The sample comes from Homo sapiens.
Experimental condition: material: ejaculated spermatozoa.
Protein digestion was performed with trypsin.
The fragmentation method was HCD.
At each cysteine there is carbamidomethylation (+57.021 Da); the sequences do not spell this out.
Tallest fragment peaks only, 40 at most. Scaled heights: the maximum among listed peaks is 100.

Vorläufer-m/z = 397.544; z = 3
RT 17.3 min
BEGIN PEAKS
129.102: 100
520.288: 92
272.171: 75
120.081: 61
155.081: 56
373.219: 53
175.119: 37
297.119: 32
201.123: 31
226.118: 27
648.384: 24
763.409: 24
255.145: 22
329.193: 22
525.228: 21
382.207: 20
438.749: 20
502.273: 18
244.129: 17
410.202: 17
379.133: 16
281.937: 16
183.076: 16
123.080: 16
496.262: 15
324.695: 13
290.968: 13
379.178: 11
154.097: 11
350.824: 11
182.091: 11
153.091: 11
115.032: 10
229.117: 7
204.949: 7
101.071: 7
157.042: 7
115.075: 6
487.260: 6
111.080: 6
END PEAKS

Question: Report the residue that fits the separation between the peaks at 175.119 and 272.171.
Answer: It works out to 97.052, which fits proline (P) (residue mass 97.053).

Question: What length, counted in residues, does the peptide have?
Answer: Number of residues: 10.

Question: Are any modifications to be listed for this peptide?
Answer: No, none.

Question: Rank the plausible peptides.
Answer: QADLDKFTPR, almost certain

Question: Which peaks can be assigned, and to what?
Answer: y4 (520.29); y2 (272.17); Imm-F (120.08); y3 (373.22); y1 (175.12); b3-H2O (297.12); int. DL-CO (201.12); y5 (648.38); y6 (763.41); y2-NH3 (255.15); b5-H2O (525.23); y6^2 (382.21); y7^2 (438.75); y4-H2O (502.27); int. DK (244.13); b4-H2O (410.20); b2-NH3 (183.08); y8^2 (496.26); y5^2 (324.70); b2-H2O (182.09); int. DL (229.12); a1 (101.07); y8-H2O^2 (487.26)

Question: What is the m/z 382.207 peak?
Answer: m/z 382.207, ion y6^2, the last 6 residues (DKFTPR), charge 2+.